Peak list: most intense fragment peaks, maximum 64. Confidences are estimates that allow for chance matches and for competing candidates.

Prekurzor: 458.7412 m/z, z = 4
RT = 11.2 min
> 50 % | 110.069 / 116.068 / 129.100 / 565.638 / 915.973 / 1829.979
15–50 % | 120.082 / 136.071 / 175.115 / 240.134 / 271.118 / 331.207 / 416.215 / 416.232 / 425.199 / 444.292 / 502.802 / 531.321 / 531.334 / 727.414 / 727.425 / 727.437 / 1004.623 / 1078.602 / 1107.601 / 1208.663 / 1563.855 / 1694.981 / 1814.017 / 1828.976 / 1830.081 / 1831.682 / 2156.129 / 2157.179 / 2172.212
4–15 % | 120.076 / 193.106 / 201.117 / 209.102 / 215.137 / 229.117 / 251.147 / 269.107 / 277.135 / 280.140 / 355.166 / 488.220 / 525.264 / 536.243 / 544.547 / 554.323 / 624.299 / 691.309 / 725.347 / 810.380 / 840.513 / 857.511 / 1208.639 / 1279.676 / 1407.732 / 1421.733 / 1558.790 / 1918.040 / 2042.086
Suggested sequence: HMRQATCFLGRSIGVR
Assignment confidence: 0.99
Other candidates: none
Modifications: none | Elemental formula: C77H130N28O20S2 | Mass error: -5.5 ppm | Intensity explained: 42% | Source protein: Follistatin-related protein 3 (FSTL3, O95633) | Protein's organism: Homo sapiens | Order not fixed by the main ion series: L9-R11
Annotation: {"110.069": "imm(H)", "120.082": "imm(F)", "175.115": "y1", "269.107": "b2", "277.135": "b4^2+", "331.207": "y3", "425.199": "b3", "444.292": "y4", "488.220": "b8^2+", "502.802": "y9^2+", "531.321": "y5", "536.243": "b4-NH3", "554.323": "y10^2+", "565.638": "y15^3+", "624.299": "b5", "725.347": "b6", "727.425": "y7-NH3", "810.380": "b7-H2O", "840.513": "y8-NH3", "857.511": "y8", "1004.623": "y9", "1107.601": "y10", "1208.663": "y11", "1279.676": "y12", "1407.732": "y13", "1558.790": "b14", "1563.855": "y14"}

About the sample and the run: This one is from Homo sapiens. Sample details: run type: fraction series; strain: IHW09060; material: HLA-homozygous B lymphoblastoid cells; medium: RPMI with 15% fetal bovine serum and sodium pyruvate; extract: HLA-DQ-bound peptides (SPVL3 antibody affinity eluate); fraction: RP-HPLC fraction 21. Sample preparation did not include digestion with a protease. Spectra from TripleTOF 5600.